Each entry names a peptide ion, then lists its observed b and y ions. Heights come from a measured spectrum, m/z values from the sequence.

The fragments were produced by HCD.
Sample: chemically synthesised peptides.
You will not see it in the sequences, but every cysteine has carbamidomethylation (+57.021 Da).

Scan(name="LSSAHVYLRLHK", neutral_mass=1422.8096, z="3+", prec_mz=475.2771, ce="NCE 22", mz_array=[147.113,201.123,359.193,464.790,496.251,533.319,568.838,612.354,639.359,655.870,829.504], intensity_array=[40,190,10,30,10,140,100,870,110,1000,30], label=["y1","b2","b4","y7++","b5","y8++","y9++","y10++","b11++","y11++","y6"])

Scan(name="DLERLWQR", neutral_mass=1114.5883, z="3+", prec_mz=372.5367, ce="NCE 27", mz_array=[175.119,229.118,303.178,379.725,444.246,489.257,500.788,514.262,602.341], intensity_array=[50,20,100,160,1000,70,110,20,60], label=["y1","b2","y2","y5++","y6++","y3","y7++","b4","y4"])

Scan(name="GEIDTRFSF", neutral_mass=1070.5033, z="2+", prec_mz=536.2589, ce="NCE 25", mz_array=[166.086,187.071,253.118,300.155,400.187,415.182,443.227,453.719,516.230,556.288,657.336,672.331,772.362,819.400,885.446,906.432], intensity_array=[340,780,210,150,40,50,570,50,20,90,430,90,1000,100,540,140], label=["y1","b2","y2","b3","y3","b4","y7++","b8++","b5","y4","y5","b6","y6","b7","y7","b8"])

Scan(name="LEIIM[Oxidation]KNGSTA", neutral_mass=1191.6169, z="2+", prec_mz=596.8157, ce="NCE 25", mz_array=[191.103,243.134,356.218,419.210,449.199,458.252,469.302,475.752,501.768,540.274,552.292,577.294,616.337,724.329,837.413,858.475,915.497,950.498,1002.529,1079.540], intensity_array=[220,1000,490,130,20,60,120,550,30,40,50,250,110,650,750,30,90,630,180,60], label=["y2","b2","b3","y8++","y5","b8++","b4","y9++","b9++","y10++","b10++","y6","b5","y7","y8","b7","b8","y9","b9","y10"])